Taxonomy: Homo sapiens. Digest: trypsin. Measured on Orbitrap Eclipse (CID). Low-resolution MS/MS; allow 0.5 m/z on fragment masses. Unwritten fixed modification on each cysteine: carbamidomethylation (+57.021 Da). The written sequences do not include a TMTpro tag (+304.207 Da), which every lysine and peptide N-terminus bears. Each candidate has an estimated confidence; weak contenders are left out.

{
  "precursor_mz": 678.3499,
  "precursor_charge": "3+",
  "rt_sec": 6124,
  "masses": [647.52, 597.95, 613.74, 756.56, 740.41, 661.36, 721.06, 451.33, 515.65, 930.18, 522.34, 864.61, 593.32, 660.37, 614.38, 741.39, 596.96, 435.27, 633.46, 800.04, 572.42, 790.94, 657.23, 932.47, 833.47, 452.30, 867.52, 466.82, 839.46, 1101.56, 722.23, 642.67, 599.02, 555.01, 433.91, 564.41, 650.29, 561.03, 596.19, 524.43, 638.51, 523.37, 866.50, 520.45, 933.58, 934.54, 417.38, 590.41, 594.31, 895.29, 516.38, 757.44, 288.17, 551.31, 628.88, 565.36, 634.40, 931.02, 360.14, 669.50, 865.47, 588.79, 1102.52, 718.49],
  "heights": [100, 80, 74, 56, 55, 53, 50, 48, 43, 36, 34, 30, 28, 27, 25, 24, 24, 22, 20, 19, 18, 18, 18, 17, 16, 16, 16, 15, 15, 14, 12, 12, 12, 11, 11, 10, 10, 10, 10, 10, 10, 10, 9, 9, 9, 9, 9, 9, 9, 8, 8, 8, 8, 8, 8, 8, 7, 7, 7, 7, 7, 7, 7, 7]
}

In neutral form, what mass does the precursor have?
Computed: 2032.028 Da. Method: (m/z − 1.00728) × 3.

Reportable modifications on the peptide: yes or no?
Yes, the peptide is modified: oxidation on M8.

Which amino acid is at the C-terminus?
R = arginine.

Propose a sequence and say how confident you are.
#1 GVEQDVDM[+15.9949]VFASFIR, probability 99%

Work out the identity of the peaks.
288.17  y2
435.27  y3
522.34  y4
593.32  y5
740.41  y6
839.46  y7
1101.56  y9
551.31  y9++
590.41  b3
718.49  b4
833.47  b5
932.47  b6
524.43  b7++
597.95  b8++
647.52  b9++
721.06  b10++
756.56  b11++
800.04  b12++
930.18  b14++
572.42  b3-H2O
588.79  b8-H2O++
638.51  b9-H2O++
790.94  b12-H2O++
864.61  b13-H2O++
523.37  y4 M+1
594.31  y5 M+1
741.39  y6 M+1
933.58  b6 M+1
1102.52  y9 M+1

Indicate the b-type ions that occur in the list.
b3, b4, b5, b6, b7, b8, b9, b10, b11, b12 and b14.

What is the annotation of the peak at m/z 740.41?
That's y6 at m/z 740.41, in other words the last 6 residues (FASFIR), charge 1+.

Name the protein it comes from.
Pyruvate kinase PKM (PKM, P14618), residues 232 to 246.

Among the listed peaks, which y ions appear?
y2, y3, y4, y5, y6, y7 and y9.